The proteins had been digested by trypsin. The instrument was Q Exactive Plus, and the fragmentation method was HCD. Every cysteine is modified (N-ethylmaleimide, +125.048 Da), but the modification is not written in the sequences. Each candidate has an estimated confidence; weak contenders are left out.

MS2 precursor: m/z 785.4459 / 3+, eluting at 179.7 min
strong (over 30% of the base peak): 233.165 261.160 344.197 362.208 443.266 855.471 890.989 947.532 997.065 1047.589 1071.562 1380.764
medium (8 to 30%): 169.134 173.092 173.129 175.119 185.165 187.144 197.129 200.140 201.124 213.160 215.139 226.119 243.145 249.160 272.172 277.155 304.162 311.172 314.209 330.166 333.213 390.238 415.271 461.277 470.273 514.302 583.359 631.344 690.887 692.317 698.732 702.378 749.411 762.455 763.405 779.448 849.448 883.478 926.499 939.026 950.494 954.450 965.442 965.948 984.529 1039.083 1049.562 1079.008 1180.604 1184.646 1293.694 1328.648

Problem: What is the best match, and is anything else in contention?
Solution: FLTVIASNKPVLSTNWLHSVK - 99%

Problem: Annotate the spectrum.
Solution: 333.213 is y3+, 470.273 is y4+, 583.359 is y5+, 883.478 is y7+, 984.529 is y8+, 1071.562 is y9+, 1184.646 is y10+, 1380.764 is y12+, 690.887 is y12++, 855.471 is y15++, 890.989 is y16++, 947.532 is y17++, 997.065 is y18++, 1047.589 is y19++, 698.732 is y19+++, 261.160 is b2+, 362.208 is b3+, 461.277 is b4+, 939.026 is y17-NH3++, 1039.083 is y19-NH3++, 344.197 is b3-H2O+, 443.266 is b4-H2O+, 233.165 is a2+, 779.448 is p-H2O+++, 169.134 is int PV-CO, 173.129 is int TV-CO, 185.165 is int VI-CO, 187.144 is int LT-CO, 197.129 is int PV, 201.124 is int TV, 213.160 is int VI, 215.139 is int LT, 243.145 is int NK, 314.209 is int LTV